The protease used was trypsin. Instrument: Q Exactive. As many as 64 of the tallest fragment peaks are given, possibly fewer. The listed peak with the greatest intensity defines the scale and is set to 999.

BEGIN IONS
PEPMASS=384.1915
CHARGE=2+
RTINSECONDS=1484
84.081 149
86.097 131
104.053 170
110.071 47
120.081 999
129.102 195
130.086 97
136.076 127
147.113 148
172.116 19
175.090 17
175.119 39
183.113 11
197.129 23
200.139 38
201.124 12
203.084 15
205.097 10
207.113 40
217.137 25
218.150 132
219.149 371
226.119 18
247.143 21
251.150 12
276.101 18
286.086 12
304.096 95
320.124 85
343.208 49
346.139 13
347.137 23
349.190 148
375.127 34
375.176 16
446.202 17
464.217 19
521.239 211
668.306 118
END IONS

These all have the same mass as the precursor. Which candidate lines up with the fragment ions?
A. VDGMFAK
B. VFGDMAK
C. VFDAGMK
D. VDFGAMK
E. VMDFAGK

B, VFGDMAK.

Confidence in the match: near certain, 99%
Peak assignments: 84.081 [immonium K-NH3], 104.053 [immonium M], 120.081 [immonium F], 129.102 [y1-H2O], 130.086 [y1-NH3], 147.113 [y1], 175.090 [internal MA-CO], 200.139 [y2-H2O], 201.124 [y2-NH3], 203.084 [internal MA], 205.097 [internal FG], 218.150 [y2], 219.149 [a2], 247.143 [b2], 304.096 [internal GDM], 320.124 [internal FGD], 349.190 [y3], 446.202 [y4-H2O], 464.217 [y4], 521.239 [y5], 668.306 [y6]